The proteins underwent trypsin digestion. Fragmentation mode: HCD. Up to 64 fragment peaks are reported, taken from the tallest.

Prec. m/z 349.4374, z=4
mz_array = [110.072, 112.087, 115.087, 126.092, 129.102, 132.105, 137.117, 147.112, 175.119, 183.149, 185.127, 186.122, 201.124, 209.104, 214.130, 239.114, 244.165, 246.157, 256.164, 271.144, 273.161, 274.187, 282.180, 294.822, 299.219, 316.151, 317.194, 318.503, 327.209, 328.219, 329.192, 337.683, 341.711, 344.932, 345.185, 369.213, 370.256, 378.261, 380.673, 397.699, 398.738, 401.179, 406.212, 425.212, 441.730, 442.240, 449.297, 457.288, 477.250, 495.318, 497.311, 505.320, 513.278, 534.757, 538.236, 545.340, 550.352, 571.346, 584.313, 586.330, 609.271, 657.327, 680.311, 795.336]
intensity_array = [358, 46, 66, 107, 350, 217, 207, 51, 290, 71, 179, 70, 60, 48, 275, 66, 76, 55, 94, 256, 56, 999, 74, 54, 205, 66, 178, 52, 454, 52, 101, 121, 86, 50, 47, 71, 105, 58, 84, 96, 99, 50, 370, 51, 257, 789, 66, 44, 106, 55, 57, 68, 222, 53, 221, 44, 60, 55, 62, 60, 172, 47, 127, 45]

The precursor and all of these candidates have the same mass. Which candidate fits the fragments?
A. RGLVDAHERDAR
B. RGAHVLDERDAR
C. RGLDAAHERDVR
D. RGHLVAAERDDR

It's C: RGLDAAHERDVR.

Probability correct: 99%
Peaks accounted for:
110.072 imm. H
112.087 imm. R-NH3
175.119 y1
209.104 int AH
214.130 b2
271.144 y6(3+)
273.161 y4(2+)
274.187 y2
294.822 y7(3+)
299.219 a3
318.503 y8(3+)
337.683 y5(2+)
344.932 prec-H2O(4+)
345.185 prec-H2O(4+) 13C
397.699 y6-NH3(2+)
401.179 int ERD
406.212 y6(2+)
425.212 b4-NH3
441.730 y7(2+)
442.240 b4
477.250 y8(2+)
513.278 b5
538.236 int HERD
584.313 b6
657.327 y5-NH3